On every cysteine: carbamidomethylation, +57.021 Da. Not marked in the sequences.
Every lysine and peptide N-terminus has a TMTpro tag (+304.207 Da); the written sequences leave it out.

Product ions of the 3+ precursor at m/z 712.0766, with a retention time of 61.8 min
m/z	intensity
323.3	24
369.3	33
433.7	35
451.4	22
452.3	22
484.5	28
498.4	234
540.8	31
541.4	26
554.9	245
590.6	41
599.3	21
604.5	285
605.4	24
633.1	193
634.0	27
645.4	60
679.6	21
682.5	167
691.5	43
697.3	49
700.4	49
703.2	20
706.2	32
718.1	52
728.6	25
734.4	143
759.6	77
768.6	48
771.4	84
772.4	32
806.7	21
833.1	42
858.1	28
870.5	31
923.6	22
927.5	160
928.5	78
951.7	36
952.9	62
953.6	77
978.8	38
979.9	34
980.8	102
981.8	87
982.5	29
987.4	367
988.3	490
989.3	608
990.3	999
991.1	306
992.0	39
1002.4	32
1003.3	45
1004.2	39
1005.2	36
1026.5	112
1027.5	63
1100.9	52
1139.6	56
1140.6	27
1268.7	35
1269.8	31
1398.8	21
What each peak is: 452.3: y3, 599.3: y4, 700.4: y5, 771.4: y6, 870.5: y7, 927.5: y8, 1026.5: y9, 1139.6: y10, 1268.7: y11, 369.3: b1++, 498.4: b3++, 554.9: b4++, 604.5: b5++, 633.1: b6++, 682.5: b7++, 718.1: b8++, 768.6: b9++, 923.6: b11++, 980.8: b12++, 772.4: y6 isotope, 928.5: y8 isotope, 1027.5: y9 isotope, 1140.6: y10 isotope, 1269.8: y11 isotope
Possible identities: {"KEEIVGVATFYNR": 0.99}
Mods: only the fixed ones
Elemental formula: C85[13C]14H158N20[15N]4O27
Calculated monoisotopic mass: 2133.2079 Da
Neutral mass: 2133.208 Da
Residues the ladder does not order: none

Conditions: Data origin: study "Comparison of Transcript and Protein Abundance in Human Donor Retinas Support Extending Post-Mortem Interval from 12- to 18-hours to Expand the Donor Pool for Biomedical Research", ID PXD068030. The biological source of the sample is Homo sapiens. Sample conditions: material: retina (macular punch inferior to fovea); mixed in multiplex: post-mortem interval 12 h and 18 h, 7 donors; fraction: high pH fraction 31% acetonitrile. The digesting enzyme was trypsin. Instrument = Orbitrap Eclipse; fragmentation = CID. MS2 resolution: low (0.5 m/z tolerance).